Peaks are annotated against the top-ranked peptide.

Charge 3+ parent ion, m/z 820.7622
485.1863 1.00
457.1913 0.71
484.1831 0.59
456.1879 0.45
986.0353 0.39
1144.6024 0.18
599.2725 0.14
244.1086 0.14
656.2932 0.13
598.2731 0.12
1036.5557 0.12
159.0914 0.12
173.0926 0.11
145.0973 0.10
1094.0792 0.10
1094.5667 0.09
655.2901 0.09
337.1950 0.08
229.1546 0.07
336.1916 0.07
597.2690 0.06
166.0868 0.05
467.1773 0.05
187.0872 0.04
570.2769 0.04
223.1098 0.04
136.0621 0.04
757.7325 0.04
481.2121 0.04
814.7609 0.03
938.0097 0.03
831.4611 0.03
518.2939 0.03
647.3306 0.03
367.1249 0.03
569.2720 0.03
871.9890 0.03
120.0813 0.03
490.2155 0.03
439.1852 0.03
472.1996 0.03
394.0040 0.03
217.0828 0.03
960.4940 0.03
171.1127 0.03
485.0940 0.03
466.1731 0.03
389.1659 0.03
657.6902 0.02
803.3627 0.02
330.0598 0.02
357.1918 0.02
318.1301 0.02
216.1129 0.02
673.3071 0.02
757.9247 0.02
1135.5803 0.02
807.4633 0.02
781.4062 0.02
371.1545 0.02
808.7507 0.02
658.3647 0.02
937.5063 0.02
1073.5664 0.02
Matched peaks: 518.2939 -> y4, 647.3306 -> y5, 831.4611 -> y7, 960.4940 -> y8, 1073.5664 -> y9, 757.9247 -> y13²⁺, 807.4633 -> y14²⁺, 871.9890 -> y15²⁺, 937.5063 -> y16²⁺, 986.0353 -> y17²⁺, 1036.5557 -> y18²⁺, 1094.0792 -> y19²⁺, 1144.6024 -> y20²⁺, 173.0926 -> b2, 389.1659 -> b4, 490.2155 -> b5, 1135.5803 -> y20-H2O²⁺, 371.1545 -> b4-H2O, 472.1996 -> b5-H2O, 145.0973 -> a2, 814.7609 -> precursor-H2O³⁺, 318.1301 -> int TDT, 938.0097 -> y16²⁺ isotope
Candidate sequences:
* TATDTPMEVARTLLEALEITER	0.99
Chemical formula: C104H178N28O38S
Monoisotopic mass: 2459.2578 Da
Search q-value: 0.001
Measured neutral mass: 2459.265 Da

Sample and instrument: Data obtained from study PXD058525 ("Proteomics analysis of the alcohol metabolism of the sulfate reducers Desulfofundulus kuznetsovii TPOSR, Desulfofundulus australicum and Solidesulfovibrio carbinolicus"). Recorded for this sample: organism: Desulfofundulus kuznetsovii; strain: TPOSR; material: cells; genotype: wild type; treatment: electron donor: butanol; dose: 5 mM; medium: sulfate basal medium with cobalt and vitamin B12; time: mid-exponential phase; setting: 55 °C. Digest: trypsin. Which instrument and fragmentation? Orbitrap Exploris 480 and HCD.